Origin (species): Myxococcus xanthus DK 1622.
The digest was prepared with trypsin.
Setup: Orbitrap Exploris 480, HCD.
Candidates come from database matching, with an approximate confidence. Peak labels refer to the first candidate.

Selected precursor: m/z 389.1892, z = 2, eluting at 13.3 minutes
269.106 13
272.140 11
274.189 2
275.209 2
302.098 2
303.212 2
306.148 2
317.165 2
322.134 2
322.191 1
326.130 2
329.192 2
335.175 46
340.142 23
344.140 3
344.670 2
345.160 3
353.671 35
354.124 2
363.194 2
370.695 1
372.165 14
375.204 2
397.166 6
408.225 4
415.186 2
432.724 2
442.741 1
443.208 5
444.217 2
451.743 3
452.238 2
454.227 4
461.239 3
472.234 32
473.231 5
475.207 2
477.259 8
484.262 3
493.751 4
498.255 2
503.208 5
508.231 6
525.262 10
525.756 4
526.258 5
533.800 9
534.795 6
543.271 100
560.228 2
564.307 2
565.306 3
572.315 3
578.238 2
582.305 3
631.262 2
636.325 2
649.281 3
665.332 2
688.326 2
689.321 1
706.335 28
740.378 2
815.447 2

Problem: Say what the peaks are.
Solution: 335.175 y3; 472.234 y4; 543.271 y5; 272.140 y5++; 706.335 y6; 353.671 y6++; 306.148 b3; 443.208 b4; 631.262 b6; 317.165 y3-H2O; 454.227 y4-H2O; 345.160 y6-NH3++; 269.106 int. HM; 326.130 int. HMG; 340.142 int. AHM; 372.165 int. YAH; 397.166 int. AHMG; 503.208 int. YAHM

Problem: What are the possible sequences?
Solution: AYAHMGK, 0.98

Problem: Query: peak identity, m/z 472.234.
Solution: The peak at m/z 472.234 is assigned to y4, which represents the last 4 residues (HMGK), charge 1+.

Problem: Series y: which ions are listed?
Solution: y3, y4, y5 and y6.

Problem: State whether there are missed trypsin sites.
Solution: There are none.